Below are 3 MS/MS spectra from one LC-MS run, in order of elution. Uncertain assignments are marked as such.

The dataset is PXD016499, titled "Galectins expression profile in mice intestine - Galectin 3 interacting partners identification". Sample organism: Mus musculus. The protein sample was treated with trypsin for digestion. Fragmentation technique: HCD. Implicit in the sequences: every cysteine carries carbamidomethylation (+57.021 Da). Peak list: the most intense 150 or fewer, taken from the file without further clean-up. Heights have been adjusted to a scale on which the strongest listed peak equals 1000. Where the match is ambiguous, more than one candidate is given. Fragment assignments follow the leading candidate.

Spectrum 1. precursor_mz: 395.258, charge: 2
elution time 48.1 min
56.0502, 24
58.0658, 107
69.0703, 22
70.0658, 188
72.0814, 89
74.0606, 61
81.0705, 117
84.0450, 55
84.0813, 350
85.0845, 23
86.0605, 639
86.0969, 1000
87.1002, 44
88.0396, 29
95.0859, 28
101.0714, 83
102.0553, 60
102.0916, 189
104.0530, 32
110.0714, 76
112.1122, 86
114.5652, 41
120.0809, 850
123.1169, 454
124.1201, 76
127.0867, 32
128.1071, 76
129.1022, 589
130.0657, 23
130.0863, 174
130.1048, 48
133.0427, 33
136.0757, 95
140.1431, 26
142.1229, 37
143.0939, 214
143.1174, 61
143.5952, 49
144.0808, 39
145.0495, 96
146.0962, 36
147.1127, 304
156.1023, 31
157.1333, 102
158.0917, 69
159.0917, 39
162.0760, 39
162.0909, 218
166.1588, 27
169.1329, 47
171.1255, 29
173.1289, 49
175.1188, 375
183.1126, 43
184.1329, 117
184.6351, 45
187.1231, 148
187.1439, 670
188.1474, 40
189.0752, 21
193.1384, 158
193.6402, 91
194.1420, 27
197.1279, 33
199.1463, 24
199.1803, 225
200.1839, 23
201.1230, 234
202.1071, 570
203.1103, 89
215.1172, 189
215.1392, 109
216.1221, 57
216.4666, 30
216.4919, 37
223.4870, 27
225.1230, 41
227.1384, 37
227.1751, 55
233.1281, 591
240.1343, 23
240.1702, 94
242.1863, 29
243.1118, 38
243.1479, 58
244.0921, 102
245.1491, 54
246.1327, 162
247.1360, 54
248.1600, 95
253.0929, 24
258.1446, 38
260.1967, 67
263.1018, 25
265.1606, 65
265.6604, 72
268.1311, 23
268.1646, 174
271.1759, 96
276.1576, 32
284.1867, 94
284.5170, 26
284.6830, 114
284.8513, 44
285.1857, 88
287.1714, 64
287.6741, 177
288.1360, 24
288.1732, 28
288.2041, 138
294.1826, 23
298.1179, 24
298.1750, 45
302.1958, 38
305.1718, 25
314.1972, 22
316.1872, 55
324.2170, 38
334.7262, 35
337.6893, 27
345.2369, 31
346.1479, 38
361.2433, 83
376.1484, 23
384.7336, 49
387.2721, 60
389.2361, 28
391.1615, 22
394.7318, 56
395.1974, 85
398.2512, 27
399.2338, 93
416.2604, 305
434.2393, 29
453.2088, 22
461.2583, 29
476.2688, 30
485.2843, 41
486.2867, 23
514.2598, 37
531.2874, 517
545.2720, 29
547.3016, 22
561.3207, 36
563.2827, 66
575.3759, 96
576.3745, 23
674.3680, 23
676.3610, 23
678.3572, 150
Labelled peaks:
147.1127 → y1
260.1967 → y2
361.2433 → y3
575.3759 → y5
215.1392 → b2
316.1872 → b3
129.1022 → y1-18
130.0863 → y1-17
242.1863 → y2-18
197.1279 → b2-18
298.1750 → b3-18
74.0606 → a1
187.1439 → a2
84.0813 → imm. K-17
86.0969 → imm. L/I
85.0845 → imm. K-17 iso1
87.1002 → imm. L/I iso1
130.1048 → y1-18 iso1
188.1474 → a2 iso1
576.3745 → y5 iso1
Leading candidate: TITITLK (confidence 35%); other (confidence 65%)
Measured neutral mass: 788.501 Da

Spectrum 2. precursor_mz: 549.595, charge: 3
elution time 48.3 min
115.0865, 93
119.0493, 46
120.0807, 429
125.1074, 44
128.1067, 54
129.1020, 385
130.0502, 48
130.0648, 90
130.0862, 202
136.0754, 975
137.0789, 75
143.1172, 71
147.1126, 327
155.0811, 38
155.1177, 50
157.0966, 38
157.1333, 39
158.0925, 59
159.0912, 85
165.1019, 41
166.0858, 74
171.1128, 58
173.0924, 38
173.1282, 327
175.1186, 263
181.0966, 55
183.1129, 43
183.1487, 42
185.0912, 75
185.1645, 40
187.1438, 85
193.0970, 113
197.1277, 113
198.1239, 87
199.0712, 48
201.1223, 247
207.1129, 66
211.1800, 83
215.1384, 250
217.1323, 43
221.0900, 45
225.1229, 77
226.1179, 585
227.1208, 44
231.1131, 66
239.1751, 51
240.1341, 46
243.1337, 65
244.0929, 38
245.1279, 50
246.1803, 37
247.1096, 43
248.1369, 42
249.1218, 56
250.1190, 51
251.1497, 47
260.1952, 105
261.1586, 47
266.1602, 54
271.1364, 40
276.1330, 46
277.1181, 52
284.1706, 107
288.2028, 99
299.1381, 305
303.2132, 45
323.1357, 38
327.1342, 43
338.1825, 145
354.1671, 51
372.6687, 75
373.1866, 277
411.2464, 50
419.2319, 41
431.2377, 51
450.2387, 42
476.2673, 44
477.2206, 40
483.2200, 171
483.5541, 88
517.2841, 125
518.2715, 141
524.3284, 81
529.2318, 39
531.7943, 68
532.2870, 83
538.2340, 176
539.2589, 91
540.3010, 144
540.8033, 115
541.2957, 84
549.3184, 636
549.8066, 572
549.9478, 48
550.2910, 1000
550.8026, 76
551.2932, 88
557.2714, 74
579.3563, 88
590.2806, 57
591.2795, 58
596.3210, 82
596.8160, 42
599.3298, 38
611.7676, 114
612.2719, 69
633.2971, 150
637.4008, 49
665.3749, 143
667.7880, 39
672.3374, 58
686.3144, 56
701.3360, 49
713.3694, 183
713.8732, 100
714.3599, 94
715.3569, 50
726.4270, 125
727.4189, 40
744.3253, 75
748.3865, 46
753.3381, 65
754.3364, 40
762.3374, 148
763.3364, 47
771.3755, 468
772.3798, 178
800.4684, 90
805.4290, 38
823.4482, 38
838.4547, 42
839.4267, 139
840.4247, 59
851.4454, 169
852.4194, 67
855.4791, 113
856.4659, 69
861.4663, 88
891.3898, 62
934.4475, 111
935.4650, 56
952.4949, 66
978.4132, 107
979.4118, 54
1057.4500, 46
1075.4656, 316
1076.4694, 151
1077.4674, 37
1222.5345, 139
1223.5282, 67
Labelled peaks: -
Leading candidate: not identified
Measured neutral mass: 1645.763 Da

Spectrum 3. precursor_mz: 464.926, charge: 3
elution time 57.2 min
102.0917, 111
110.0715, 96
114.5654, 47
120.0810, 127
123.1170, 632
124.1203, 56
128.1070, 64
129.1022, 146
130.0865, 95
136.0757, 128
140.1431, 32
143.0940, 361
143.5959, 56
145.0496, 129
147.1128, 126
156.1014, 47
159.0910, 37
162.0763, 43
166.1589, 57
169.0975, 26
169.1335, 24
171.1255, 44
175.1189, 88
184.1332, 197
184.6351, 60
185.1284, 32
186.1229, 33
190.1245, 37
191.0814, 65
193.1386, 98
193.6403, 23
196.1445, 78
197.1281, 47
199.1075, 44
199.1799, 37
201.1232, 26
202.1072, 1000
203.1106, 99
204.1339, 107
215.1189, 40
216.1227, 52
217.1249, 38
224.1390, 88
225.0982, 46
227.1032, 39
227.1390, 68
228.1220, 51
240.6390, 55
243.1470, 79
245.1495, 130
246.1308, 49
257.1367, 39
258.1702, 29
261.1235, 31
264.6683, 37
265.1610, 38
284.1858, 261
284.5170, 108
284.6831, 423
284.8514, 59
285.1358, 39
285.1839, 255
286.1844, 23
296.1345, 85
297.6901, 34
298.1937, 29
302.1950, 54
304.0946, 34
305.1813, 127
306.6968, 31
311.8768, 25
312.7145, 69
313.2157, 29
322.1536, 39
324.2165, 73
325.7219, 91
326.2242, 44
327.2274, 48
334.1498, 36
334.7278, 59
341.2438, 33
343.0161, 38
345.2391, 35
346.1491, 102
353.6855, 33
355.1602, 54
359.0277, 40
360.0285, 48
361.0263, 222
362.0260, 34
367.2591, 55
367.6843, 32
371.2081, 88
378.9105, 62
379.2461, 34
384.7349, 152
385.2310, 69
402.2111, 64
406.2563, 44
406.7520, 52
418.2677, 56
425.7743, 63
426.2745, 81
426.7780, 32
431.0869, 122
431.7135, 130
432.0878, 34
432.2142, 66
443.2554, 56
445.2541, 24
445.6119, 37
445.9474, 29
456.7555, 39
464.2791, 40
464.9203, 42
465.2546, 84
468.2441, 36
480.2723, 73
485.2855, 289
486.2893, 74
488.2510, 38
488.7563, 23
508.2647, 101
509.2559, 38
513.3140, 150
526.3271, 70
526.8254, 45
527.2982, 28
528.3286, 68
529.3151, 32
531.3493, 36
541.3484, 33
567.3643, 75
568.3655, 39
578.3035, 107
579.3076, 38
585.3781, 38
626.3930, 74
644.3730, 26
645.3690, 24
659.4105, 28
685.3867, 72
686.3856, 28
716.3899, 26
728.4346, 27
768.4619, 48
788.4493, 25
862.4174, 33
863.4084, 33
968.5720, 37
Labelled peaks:
147.1128 → y1
204.1339 → y2
305.1813 → y3
418.2677 → y4
488.2510 → b8^2
129.1022 → y1-18
130.0865 → y1-17
186.1229 → y2-18
201.1232 → y4-17^2
120.0810 → b2-18^2
488.7563 → b8^2 iso1
Leading candidate: KQCTRVTTLTGK (confidence 40%); other (confidence 60%)
Measured neutral mass: 1391.756 Da